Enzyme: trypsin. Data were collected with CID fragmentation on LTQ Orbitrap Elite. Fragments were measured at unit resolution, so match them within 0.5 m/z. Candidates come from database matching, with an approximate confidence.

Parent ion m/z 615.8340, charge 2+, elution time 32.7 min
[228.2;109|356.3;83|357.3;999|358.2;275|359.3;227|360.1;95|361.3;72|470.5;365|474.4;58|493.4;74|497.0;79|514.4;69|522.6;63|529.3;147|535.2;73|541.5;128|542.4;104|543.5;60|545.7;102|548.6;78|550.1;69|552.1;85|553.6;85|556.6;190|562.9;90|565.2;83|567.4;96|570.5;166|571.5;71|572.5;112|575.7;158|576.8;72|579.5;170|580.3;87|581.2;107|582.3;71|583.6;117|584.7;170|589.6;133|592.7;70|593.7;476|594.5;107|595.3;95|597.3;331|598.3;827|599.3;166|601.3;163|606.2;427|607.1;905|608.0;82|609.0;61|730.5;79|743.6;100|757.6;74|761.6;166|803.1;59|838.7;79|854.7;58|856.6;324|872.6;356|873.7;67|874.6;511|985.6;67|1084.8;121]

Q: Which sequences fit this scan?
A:
#1 SSAIDSEAIPIK (almost certain, 99%)

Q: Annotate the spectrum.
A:
228.2 b3-H2O
357.3 y3
358.2 y3 M+1
470.5 y4
474.4 b5
493.4 y9^2+
541.5 y5
572.5 y11^2+
607.1 precursor-H2O^2+
743.6 b8-H2O
757.6 y7
761.6 b8
854.7 y8-H2O
856.6 b9-H2O
872.6 y8
873.7 y8 M+1
874.6 b9
985.6 y9
1084.8 b11

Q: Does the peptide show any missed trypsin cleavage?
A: No.

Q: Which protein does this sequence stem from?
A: Polyamine-transporting ATPase 13A3 (ATP13A3, A0A8C0T631), residues 801 to 812.

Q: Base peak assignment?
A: The ion observed at m/z 357.3 is y3. It represents the last 3 residues (PIK), charge 1+.

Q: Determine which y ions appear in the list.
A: y3, y4, y5, y7, y8, y9 and y11.